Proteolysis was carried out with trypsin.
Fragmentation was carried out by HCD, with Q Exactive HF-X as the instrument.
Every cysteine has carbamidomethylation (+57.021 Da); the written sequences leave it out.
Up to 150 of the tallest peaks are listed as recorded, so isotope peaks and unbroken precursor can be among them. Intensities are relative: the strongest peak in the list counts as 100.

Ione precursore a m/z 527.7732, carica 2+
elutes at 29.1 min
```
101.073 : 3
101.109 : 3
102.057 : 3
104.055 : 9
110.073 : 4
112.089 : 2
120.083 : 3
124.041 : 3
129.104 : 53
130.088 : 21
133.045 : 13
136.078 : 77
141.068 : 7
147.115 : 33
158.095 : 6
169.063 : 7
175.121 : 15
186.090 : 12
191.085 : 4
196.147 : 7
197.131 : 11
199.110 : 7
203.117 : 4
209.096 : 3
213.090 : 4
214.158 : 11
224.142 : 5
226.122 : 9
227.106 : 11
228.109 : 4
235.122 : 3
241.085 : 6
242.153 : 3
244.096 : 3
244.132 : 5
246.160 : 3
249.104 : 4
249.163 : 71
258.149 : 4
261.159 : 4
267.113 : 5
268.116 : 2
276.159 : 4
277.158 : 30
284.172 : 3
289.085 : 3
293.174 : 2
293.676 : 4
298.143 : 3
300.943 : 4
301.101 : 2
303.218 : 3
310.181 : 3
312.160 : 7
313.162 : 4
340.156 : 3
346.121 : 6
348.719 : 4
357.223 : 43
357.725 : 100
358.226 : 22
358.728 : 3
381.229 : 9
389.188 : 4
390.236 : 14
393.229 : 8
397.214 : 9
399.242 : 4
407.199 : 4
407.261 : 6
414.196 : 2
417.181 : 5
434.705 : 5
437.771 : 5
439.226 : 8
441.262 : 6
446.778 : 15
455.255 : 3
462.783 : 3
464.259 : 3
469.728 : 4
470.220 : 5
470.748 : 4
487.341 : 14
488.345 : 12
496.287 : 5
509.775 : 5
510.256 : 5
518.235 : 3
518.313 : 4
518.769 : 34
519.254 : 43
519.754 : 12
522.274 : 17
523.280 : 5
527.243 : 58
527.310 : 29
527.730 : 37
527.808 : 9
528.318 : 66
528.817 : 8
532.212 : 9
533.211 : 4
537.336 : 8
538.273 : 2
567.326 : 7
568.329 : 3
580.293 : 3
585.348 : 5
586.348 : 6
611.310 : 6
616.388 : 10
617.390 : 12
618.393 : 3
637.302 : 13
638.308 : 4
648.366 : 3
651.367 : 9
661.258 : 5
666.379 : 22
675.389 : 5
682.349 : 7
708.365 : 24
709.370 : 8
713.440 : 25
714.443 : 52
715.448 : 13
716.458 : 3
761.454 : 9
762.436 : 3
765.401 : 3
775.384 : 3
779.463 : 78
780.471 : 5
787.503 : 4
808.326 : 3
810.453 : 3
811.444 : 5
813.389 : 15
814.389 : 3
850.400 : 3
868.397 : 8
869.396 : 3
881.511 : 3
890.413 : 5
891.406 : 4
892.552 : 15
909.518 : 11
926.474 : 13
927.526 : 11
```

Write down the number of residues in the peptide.
The peptide has 8 residues.

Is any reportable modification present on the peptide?
Modifications to report: none.

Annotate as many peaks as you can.
136.078 immonium Y | 129.104 y1-H2O | 519.254 precursor-NH3++ | 518.769 precursor-H2O++ | 147.115 y1 | 130.088 y1-NH3 | 813.389 y6 | 926.474 y7 | 519.754 precursor-NH3++ isotope | 214.158 a2 | 104.055 immonium M | 439.226 y3 | 682.349 y5 | 567.326 y4 | 224.142 b2-H2O | 890.413 b7-H2O | 258.149 y2-H2O | 407.199 y6++ | 276.159 y2 | 814.389 y6 isotope | 101.109 immonium K | 101.073 a1 | 242.153 b2 | 568.329 y4 isotope | 102.057 immonium E

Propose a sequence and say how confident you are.
QLMDKYEK
Estimated confidence: 99%
Close rivals: none found

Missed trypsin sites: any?
missed=1; after K5.

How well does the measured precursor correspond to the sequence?
That is an error of +14.6 ppm, since the calculated m/z is 527.7655.

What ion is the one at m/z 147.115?
The ion at m/z 147.115 is y1, corresponding to the last residue (K), charge 1+.

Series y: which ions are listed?
y1, y2, y3, y4, y5, y6 and y7.